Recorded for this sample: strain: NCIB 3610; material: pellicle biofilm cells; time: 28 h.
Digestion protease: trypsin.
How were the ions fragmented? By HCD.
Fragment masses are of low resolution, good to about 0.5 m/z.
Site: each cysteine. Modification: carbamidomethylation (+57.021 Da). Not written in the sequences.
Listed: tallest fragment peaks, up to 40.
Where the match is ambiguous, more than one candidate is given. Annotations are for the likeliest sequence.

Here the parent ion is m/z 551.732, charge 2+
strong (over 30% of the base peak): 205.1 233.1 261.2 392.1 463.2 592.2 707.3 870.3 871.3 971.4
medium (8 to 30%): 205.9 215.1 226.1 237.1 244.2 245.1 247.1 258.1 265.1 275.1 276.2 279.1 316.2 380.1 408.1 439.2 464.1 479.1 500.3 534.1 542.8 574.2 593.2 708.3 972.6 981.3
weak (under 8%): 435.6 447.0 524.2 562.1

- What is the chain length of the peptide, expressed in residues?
  9 residues in total.

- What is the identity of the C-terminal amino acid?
  K, that is, lysine.

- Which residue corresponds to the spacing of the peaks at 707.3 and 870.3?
  Peak-to-peak difference 163.0; matches tyrosine (Y), residue mass 163.1.

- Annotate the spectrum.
  261.2 y2 +NK
392.1 y3 +M
463.2 y4 +A
592.2 y5 +E
707.3 y6 +D
870.3 y7 +Y
435.6 y7^2
971.4 y8 +T
233.1 b2 +MT
574.2 y5-H2O
215.1 b2-H2O
205.1 a2
542.8 parent-H2O^2
464.1 y4+i
593.2 y5+i
708.3 y6+i
871.3 y7+i
972.6 y8+i

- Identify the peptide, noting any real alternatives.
  MTYDEAMNK
Estimated probability: 99%

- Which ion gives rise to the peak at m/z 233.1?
  The peak at m/z 233.1 is the ion b2, which here means the first 2 residues (MT), charge 1+.